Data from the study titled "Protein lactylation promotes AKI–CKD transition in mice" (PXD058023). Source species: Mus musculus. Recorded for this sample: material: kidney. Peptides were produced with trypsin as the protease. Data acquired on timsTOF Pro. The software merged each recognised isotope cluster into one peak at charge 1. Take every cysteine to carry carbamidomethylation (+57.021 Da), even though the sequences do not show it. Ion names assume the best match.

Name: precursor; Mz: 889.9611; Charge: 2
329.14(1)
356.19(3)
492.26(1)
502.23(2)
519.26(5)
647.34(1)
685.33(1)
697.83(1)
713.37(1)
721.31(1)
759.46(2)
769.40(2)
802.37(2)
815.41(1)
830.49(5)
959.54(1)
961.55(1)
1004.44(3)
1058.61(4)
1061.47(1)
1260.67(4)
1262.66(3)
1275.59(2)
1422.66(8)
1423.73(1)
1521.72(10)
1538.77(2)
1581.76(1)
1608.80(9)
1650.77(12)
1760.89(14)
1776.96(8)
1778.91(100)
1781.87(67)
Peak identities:
y6 759.46
y7 830.49
y8 959.54
y9 1058.61
y11 1260.67
y12 1423.73
y13(2+) 769.40
y14 1608.80
b4 356.19
b5 519.26
b7 721.31
b5-NH3 502.23
b8-H2O 802.37
parent 1778.91
Shortlist: {"AVANYDSVEAGEK(+86.04)LVK": "highly likely, 85%"}
PTMs: hydroxyisobutyrylation on K13
Calculated mass: 1777.9098 Da
Precursor error: -1.2 ppm
Matched intensity: 50%
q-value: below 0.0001
Taxon: Mus musculus
Precursor neutral mass: 1777.908 Da